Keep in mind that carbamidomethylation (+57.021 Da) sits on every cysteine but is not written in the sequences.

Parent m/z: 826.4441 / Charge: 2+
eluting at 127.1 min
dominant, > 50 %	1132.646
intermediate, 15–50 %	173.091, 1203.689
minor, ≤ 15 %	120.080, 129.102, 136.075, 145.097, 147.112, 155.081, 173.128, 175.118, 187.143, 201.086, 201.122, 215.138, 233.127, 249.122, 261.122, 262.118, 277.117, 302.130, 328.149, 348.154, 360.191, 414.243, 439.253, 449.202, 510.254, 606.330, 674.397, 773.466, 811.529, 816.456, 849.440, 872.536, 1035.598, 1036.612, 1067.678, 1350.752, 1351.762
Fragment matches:
mz,ion
120.08,Imm-F
136.08,Imm-Y
145.10,a2
155.08,b2-H2O
173.09,b2
175.12,y1
201.09,int(AE)
233.13,int(PY-CO)
249.12,int(EF-CO)
261.12,int(PY)
277.12,int(EF)
302.13,b3
348.15,int(AEF)
360.19,int(PYV)
414.24,y4
449.20,b4
606.33,int(PYVVF)
674.40,y6
773.47,y7
872.54,y8
1035.60,y9
1132.65,y10
1203.69,y11
1350.75,y12
1351.76,y12 isotope
Putative peptide: TAEFAPYVVFIAAPR (confidence 99%)
Modifications: none
Chemical formula: C80H118N18O20
Precursor mass error: -2.0 ppm
Matched intensity: 77%
Bond coverage: 10 of 14
Species: Mytilus edulis
Measured neutral mass: 1650.874 Da
Stretches of unproven order: T1-A2, F10-I11, A12-P14

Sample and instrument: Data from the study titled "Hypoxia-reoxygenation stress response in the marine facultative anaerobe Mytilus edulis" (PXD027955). Sample species: Mytilus edulis. Sample details: material: digestive gland mitochondria; extract: phosphoprotein enrichment; treatment: hypoxia-reoxygenation (10 min anoxia, 15 min reoxygenation). The proteins had been digested by trypsin. Analysis was carried out on Q Exactive.